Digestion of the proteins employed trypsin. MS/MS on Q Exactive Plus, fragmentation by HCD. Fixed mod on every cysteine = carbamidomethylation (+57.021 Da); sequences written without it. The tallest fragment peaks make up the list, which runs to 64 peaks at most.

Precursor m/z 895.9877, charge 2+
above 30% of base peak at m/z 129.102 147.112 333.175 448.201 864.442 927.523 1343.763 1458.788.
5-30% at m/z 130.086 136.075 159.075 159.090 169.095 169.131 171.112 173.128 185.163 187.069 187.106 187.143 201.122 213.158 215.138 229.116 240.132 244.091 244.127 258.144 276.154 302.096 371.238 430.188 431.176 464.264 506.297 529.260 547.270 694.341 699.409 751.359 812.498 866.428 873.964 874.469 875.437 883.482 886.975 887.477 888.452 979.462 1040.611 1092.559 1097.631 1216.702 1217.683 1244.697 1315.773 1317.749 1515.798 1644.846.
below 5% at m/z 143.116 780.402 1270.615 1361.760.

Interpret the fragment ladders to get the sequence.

Precursor m/z = 895.9877, charge = 2+, neutral mass = 1789.961 Da.

The y-ion series, read from the C-terminus, with a start of 19.018 (water plus a proton):
y1 147.112: +128.094 = K
y2 276.154: +129.042 = E
y3 333.175: +57.021 = G
y4 448.201: +115.026 = D
y5 547.270: +99.069 = V
y6 694.341: +147.071 = F
y7 751.359: +57.018 = G
y8 864.442: +113.083 = L/I
y9 979.462: +115.020 = D
y10 1092.559: +113.097 = L/I
Spacing between the final y ion and MH+: 698.41 = residues not identified by this step

The b ions, taken from the N-terminus, build up from a proton (1.007):
b2 215.138: +214.131 = possibly L/I + T
b3 371.238: +156.100 = R
b(n) 699.409: +328.171 = residues not identified by this step
b(n) 812.498: +113.089 = L/I
b(n) 927.523: +115.025 = D
b(n) 1040.611: +113.088 = L/I
b(n) 1097.631: +57.020 = G
b(n) 1244.697: +147.066 = F
b(n) 1343.763: +99.066 = V
b(n) 1458.788: +115.025 = D
b(n) 1515.798: +57.010 = G
b(n) 1644.846: +129.048 = E
Step from the final b ion to the whole peptide (MH+ - H2O): 128.11 = K

That gives <214.131>R<328.171>LDLGFVDGEK; these steps do not settle the rest. L = Leu or Ile.

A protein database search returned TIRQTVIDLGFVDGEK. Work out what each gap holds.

214.131 = TI (calculated 214.132)
328.171 = QTV (calculated 328.175)
Calculated mass 1789.957 Da; observed 1789.961 Da.

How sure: 99%
Annotation:
ion	m/z
y4	448.201
y3	333.175
b8	927.523
b13	1458.788
y1-H2O	129.102
y1	147.112
b12	1343.763
y8	864.442
a12	1315.773
b11	1244.697
y1-NH3	130.086
precursor-NH3++	887.477
b10	1097.631
precursor-H2O++	886.975
y5	547.270
internal TV	201.122
y2-H2O	258.144
y7	751.359
b7	812.498
a11	1216.702
b9	1040.611
a2	187.143
y2	276.154
internal TV-CO	173.128
y9	979.462
b2	215.138
y4-H2O	430.188
b15	1644.846
y10	1092.559
b3	371.238
internal LG	171.112
y4-NH3	431.176
b6	699.409
y6	694.341
b14	1515.798
internal DGE	302.096
y5-H2O	529.260
internal VI-CO	185.163
internal GE-CO	159.075
internal GE	187.069
b8++	464.264
internal ID	229.116
internal VI	213.158
y14-NH3++	780.402
internal LG-CO	143.116